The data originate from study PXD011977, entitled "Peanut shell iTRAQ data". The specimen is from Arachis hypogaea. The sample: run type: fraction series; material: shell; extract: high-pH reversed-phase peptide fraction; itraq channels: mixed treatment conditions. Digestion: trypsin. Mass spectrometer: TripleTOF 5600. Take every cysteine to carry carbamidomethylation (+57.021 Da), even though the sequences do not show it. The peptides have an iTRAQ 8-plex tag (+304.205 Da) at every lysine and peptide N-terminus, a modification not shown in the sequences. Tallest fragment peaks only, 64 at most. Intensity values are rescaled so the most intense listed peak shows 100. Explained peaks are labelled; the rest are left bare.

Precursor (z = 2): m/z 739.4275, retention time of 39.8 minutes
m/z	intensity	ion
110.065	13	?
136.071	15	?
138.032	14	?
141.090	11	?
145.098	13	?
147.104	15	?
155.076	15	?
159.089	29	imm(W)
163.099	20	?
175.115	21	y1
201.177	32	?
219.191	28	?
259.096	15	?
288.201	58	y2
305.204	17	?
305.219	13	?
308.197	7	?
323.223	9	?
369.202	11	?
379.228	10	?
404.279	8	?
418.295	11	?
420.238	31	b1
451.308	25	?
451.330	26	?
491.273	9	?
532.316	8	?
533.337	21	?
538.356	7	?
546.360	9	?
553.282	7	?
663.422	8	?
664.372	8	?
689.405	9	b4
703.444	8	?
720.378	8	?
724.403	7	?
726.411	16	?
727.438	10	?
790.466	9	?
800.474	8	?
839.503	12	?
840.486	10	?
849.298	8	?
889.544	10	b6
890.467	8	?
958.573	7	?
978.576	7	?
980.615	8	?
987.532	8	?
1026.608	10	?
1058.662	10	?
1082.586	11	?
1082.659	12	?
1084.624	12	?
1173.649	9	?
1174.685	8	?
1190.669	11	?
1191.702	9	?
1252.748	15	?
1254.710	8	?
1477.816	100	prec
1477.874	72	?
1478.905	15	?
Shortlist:
1) DVVASIWDIR [0.99]
Calculated mass: 1476.8243 Da
Cleavages seen: 5 of 9
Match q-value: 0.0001
Observed mass: 1476.840 Da
Residues the ladder does not order: V2-A4, S5-I6, W7-D8